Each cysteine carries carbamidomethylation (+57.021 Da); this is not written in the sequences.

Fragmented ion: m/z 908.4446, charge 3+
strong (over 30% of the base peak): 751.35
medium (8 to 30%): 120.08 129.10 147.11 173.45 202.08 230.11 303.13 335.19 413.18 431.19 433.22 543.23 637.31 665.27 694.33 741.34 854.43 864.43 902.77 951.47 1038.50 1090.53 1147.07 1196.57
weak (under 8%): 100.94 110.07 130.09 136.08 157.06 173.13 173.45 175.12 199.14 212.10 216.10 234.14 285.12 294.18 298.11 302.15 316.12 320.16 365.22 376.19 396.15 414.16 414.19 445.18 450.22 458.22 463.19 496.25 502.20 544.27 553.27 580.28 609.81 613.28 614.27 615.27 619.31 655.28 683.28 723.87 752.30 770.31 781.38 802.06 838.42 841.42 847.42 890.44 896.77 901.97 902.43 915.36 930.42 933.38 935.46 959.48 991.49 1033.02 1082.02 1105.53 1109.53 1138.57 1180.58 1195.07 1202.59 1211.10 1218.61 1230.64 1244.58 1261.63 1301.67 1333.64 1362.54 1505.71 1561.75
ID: SNTQIDFDKIDLDINHIQYDTSK, 99%
Chemical formula: C118H183N31O43 | Share of listed intensity explained: 46% | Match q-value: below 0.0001 | Protein match: AsmA domain-containing protein (SMUL_2441, A0AA86AMX2) | Organism: Sulfurospirillum multivorans | Neutral mass: 2722.312 Da
Fragment annotation:
| m/z | ion |
|---|---|
| 147.11 | y1 |
| 234.14 | y2 |
| 335.19 | y3 |
| 450.22 | y4 |
| 613.28 | y5 |
| 741.34 | y6 |
| 854.43 | y7 |
| 991.49 | y8 |
| 496.25 | y8^2+ |
| 1105.53 | y9 |
| 553.27 | y9^2+ |
| 1218.61 | y10 |
| 609.81 | y10^2+ |
| 1333.64 | y11 |
| 723.87 | y12^2+ |
| 1561.75 | y13 |
| 781.38 | y13^2+ |
| 901.97 | y15^2+ |
| 959.48 | y16^2+ |
| 1033.02 | y17^2+ |
| 1090.53 | y18^2+ |
| 1147.07 | y19^2+ |
| 1211.10 | y20^2+ |
| 1261.63 | y21^2+ |
| 841.42 | y21^3+ |
| 202.08 | b2 |
| 303.13 | b3 |
| 431.19 | b4 |
| 544.27 | b5 |
| 1505.71 | b13 |
| 935.46 | b16^2+ |
| 1195.07 | b20^2+ |
| 129.10 | y1-H2O |
| 130.09 | y1-NH3 |
| 1082.02 | y18-NH3^2+ |
| 1138.57 | y19-NH3^2+ |
| 1202.59 | y20-NH3^2+ |
| 285.12 | b3-H2O |
| 413.18 | b4-H2O |
| 414.16 | b4-NH3 |
| 902.43 | precursor-H2O^3+ |
| 902.77 | precursor-NH3^3+ |
| 212.10 | internal-TQ-H2O |
| 216.10 | internal-NT |
| 230.11 | internal-TQ |
| 458.22 | internal-TQID |
| 110.07 | H immonium |
| 120.08 | F immonium |
| 136.08 | Y immonium |

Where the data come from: The study's record names Sulfurospirillum multivorans and Sulfurospirillum cavolei NBRC 109482. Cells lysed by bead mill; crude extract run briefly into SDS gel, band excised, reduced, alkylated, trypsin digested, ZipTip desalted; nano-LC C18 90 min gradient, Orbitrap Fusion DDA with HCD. Conditions of this sample: material: cells; extract: crude extract, short SDS gel cleanup. Proteolytic enzyme: trypsin. Fragmentation: HCD; instrument: Orbitrap Fusion.